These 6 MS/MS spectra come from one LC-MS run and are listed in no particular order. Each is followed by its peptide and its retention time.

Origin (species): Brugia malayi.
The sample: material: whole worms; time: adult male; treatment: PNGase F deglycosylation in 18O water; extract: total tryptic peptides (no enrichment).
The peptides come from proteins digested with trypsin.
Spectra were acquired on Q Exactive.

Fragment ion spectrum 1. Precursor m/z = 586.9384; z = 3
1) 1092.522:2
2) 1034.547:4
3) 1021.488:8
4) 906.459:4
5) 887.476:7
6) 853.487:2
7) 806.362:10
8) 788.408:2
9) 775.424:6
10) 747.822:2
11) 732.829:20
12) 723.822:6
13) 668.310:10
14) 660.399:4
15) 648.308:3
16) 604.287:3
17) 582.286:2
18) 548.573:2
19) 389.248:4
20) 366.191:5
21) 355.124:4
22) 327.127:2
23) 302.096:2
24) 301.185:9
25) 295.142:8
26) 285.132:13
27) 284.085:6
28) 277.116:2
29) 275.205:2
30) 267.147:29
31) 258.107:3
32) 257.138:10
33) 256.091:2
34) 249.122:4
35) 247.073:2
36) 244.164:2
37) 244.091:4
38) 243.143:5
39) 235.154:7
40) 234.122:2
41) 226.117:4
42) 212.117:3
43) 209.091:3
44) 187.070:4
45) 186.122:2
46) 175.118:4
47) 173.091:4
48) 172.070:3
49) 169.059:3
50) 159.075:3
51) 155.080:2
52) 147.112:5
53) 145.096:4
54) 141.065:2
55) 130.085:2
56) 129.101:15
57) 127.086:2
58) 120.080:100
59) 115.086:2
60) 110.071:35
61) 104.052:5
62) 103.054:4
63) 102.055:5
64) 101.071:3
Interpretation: FFEGDAADMDSALNKK
Probability correct: 0.99
Assignments: {"147.112": "y1", "275.205": "y2", "389.248": "y3", "660.399": "y6", "775.424": "y7", "906.459": "y8", "1021.488": "y9", "1092.522": "y10", "582.286": "y11 2+", "668.310": "y13 2+", "732.829": "y14 2+", "806.362": "y15 2+", "295.142": "b2", "129.101": "y1-H2O", "130.085": "y1-NH3", "723.822": "y14-H2O 2+", "267.147": "a2", "141.065": "internal-SA-H2O", "159.075": "internal-SA", "169.059": "internal-EG-H2O", "187.070": "internal-EG", "243.143": "internal-NK", "244.091": "internal-GDA", "247.073": "internal-DM", "249.122": "internal-FE-CO", "258.107": "internal-DAA", "277.116": "internal-FE", "284.085": "internal-EGD-H2O", "302.096": "internal-EGD", "102.055": "imm. E", "104.052": "imm. M", "120.080": "imm. F"}
Retention time: 139.7 min

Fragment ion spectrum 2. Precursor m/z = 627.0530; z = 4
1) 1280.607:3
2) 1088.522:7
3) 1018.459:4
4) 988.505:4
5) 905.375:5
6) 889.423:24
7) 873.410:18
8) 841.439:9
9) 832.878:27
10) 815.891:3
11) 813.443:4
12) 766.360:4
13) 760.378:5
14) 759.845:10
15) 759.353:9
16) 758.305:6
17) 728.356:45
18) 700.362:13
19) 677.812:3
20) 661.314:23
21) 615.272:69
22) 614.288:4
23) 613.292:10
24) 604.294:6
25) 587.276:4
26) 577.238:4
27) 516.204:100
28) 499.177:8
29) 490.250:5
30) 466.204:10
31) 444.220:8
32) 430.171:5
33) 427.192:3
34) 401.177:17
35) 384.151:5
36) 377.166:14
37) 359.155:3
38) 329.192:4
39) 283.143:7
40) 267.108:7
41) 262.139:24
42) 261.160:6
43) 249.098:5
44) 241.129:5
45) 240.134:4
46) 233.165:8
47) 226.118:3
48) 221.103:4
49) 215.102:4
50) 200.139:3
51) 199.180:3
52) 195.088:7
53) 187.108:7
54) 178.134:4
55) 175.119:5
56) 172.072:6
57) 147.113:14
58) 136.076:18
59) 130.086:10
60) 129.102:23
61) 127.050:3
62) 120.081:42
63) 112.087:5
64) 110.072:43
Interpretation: REDDVILFYEHGGVDVGNIDDK
Probability correct: 0.99
Assignments: {"147.113": "y1", "262.139": "y2", "377.166": "y3", "490.250": "y4", "604.294": "y5", "661.314": "y6", "760.378": "y7", "1088.522": "y11", "613.292": "y12 2+", "677.812": "y13 2+", "759.353": "y14 2+", "832.878": "y15 2+", "889.423": "y16 2+", "401.177": "b3", "516.204": "b4", "615.272": "b5", "728.356": "b6", "841.439": "b7", "988.505": "b8", "1280.607": "b10", "766.360": "b13 2+", "815.891": "b14 2+", "873.410": "b15 2+", "129.102": "y1-H2O", "130.086": "y1-NH3", "359.155": "y3-H2O", "384.151": "b3-NH3", "499.177": "b4-NH3", "587.276": "a5", "700.362": "a6", "813.443": "a7", "172.072": "internal-GN", "187.108": "internal-DV-CO", "195.088": "internal-HG", "215.102": "internal-DV", "233.165": "internal-LF-CO", "249.098": "internal-EH-H2O", "261.160": "internal-LF", "267.108": "internal-EH", "430.171": "internal-YEH", "577.238": "internal-FYEH", "110.072": "imm. H", "112.087": "imm. R-NH3", "120.081": "imm. F", "136.076": "imm. Y"}
Retention time: 158.8 min

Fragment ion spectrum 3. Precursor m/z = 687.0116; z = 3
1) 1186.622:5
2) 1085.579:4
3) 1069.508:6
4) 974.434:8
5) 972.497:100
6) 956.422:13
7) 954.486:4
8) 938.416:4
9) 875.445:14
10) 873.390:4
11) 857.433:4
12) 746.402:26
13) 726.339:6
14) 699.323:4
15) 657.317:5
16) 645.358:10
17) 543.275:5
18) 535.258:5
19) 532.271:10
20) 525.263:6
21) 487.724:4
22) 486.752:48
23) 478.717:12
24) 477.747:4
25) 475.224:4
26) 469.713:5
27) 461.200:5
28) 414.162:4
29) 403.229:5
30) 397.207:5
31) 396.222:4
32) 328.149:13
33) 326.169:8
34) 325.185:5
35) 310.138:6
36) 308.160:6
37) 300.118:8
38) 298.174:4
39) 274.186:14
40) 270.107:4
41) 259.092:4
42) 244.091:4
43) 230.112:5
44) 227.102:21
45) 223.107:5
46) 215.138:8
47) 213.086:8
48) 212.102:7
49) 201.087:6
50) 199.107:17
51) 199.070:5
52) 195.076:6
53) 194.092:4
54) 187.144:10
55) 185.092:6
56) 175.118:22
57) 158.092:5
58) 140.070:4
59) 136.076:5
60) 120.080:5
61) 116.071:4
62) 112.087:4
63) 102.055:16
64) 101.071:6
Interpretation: QTIAENSETLPETIEEVR
Probability correct: 0.99
Assignments: {"175.118": "y1", "274.186": "y2", "403.229": "y3", "532.271": "y4", "645.358": "y5", "746.402": "y6", "875.445": "y7", "972.497": "y8", "486.752": "y8 2+", "1085.579": "y9", "1186.622": "y10", "230.112": "b2", "543.275": "b5", "657.317": "b6", "873.390": "b8", "974.434": "b9", "158.092": "y1-NH3", "857.433": "y7-H2O", "954.486": "y8-H2O", "477.747": "y8-H2O 2+", "212.102": "b2-H2O", "213.086": "b2-NH3", "325.185": "b3-H2O", "326.169": "b3-NH3", "396.222": "b4-H2O", "397.207": "b4-NH3", "525.263": "b5-H2O", "726.339": "b7-H2O", "956.422": "b9-H2O", "1069.508": "b10-H2O", "101.071": "a1", "187.144": "internal-TI-CO", "199.107": "internal-PE-CO", "201.087": "internal-AE", "215.138": "internal-TI", "227.102": "internal-PE", "244.091": "internal-EN", "259.092": "internal-EE", "310.138": "internal-PET-H2O", "328.149": "internal-PET", "102.055": "imm. E", "112.087": "imm. R-NH3"}
Retention time: 129.5 min

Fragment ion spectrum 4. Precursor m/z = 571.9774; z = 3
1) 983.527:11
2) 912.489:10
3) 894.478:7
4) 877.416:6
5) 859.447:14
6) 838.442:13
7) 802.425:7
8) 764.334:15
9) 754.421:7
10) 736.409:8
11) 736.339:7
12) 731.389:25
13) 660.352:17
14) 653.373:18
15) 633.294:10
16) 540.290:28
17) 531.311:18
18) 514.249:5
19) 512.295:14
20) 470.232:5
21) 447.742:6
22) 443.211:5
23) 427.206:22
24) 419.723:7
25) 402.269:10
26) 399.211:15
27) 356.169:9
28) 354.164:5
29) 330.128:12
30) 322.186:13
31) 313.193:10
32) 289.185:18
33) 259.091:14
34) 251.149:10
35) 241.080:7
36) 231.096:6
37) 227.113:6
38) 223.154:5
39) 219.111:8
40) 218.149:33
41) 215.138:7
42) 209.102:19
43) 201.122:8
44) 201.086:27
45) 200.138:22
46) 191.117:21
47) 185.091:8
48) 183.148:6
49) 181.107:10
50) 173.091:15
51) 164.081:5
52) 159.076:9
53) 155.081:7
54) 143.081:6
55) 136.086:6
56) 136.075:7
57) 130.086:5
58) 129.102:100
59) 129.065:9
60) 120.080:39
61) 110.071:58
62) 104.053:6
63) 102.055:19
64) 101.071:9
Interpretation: AFAHLITTGAAEELAKA
Probability correct: 0.99
Assignments: {"218.149": "y2", "289.185": "y3", "402.269": "y4", "531.311": "y5", "660.352": "y6", "731.389": "y7", "802.425": "y8", "859.447": "y9", "219.111": "b2", "427.206": "b4", "540.290": "b5", "653.373": "b6", "754.421": "b7", "912.489": "b9", "983.527": "b10", "200.138": "y2-H2O", "201.122": "y2-NH3", "736.409": "b7-H2O", "894.478": "b9-H2O", "447.742": "b9-H2O 2+", "191.117": "a2", "399.211": "a4", "512.295": "a5", "101.071": "internal-GA-CO", "129.065": "internal-GA", "143.081": "internal-AA", "159.076": "internal-TG", "173.091": "internal-AE-CO", "181.107": "internal-AH-CO", "201.086": "internal-AE", "209.102": "internal-AH", "215.138": "internal-IT", "223.154": "internal-HL-CO", "231.096": "internal-EE-CO", "241.080": "internal-EE-H2O", "251.149": "internal-HL", "259.091": "internal-EE", "322.186": "internal-AHL", "330.128": "internal-AEE", "356.169": "internal-FAH", "443.211": "internal-AEEL", "102.055": "imm. E", "110.071": "imm. H", "120.080": "imm. F"}
Retention time: 158.9 min

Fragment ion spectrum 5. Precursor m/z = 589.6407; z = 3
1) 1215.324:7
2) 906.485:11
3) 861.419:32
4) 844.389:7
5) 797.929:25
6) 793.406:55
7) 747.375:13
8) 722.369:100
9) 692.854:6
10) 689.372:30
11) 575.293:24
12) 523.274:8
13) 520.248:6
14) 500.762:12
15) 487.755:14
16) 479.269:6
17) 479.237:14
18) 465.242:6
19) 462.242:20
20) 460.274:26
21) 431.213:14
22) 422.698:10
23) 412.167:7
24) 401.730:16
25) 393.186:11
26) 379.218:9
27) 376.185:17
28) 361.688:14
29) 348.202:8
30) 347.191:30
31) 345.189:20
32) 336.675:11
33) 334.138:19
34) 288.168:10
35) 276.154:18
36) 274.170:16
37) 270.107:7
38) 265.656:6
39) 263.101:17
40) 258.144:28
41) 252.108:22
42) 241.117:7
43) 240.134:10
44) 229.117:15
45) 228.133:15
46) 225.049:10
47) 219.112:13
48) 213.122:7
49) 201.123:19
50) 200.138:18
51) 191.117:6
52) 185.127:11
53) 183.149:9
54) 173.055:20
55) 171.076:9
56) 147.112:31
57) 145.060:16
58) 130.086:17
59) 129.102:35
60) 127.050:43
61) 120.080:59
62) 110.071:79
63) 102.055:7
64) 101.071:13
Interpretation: GDPLHNLNLAFDIAEK
Probability correct: 0.99
Assignments: {"147.112": "y1", "276.154": "y2", "347.191": "y3", "460.274": "y4", "722.369": "y6", "361.688": "y6 2+", "793.406": "y7", "906.485": "y8", "692.854": "y12 2+", "797.929": "y14 2+", "173.055": "b2", "270.107": "b3", "520.248": "b5", "747.375": "b7", "861.419": "b8", "431.213": "b8 2+", "487.755": "b9 2+", "523.274": "b10 2+", "129.102": "y1-H2O", "130.086": "y1-NH3", "258.144": "y2-H2O", "844.389": "b8-NH3", "422.698": "b8-NH3 2+", "479.237": "b9-NH3 2+", "145.060": "a2", "185.127": "internal-LA", "191.117": "internal-AF-CO", "200.138": "internal-NL-CO", "201.123": "internal-DI-CO", "219.112": "internal-AF", "228.133": "internal-NL", "229.117": "internal-DI", "252.108": "internal-HN", "263.101": "internal-FD", "334.138": "internal-AFD", "348.202": "internal-PLH", "376.185": "internal-FDI", "462.242": "internal-PLHN", "689.372": "internal-PLHNLN", "102.055": "imm. E", "110.071": "imm. H", "120.080": "imm. F"}
Retention time: 161.8 min

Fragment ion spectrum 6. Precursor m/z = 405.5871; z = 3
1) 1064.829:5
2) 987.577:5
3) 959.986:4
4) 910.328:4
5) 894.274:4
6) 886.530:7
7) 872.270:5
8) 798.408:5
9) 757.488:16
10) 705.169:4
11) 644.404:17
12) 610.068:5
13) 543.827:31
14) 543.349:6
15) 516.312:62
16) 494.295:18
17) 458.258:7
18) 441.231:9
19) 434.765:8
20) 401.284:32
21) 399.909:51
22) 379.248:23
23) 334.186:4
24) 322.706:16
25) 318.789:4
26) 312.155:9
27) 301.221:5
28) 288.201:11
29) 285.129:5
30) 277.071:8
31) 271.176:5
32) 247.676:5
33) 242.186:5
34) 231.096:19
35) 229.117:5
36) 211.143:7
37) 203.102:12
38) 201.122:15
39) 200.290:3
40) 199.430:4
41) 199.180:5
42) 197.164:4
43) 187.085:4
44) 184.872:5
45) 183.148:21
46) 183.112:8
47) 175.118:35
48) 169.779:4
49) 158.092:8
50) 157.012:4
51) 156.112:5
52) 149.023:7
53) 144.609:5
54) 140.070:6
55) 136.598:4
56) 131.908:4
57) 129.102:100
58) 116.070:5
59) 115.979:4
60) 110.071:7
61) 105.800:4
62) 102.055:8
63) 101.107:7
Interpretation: KVTELKDLLR
Probability correct: 0.99
Assignments: {"175.118": "y1", "288.201": "y2", "401.284": "y3", "516.312": "y4", "644.404": "y5", "322.706": "y5 2+", "757.488": "y6", "379.248": "y6 2+", "886.530": "y7", "987.577": "y8", "494.295": "y8 2+", "543.827": "y9 2+", "458.258": "b4", "158.092": "y1-NH3", "271.176": "y2-NH3", "434.765": "y7-H2O 2+", "211.143": "b2-NH3", "441.231": "b4-NH3", "101.107": "a1", "301.221": "a3", "399.909": "precursor-NH3 3+", "183.112": "internal-VT-H2O", "201.122": "internal-VT", "203.102": "internal-TE-CO", "229.117": "internal-DL", "231.096": "internal-TE", "242.186": "internal-LK", "102.055": "imm. E"}
Retention time: 161.2 min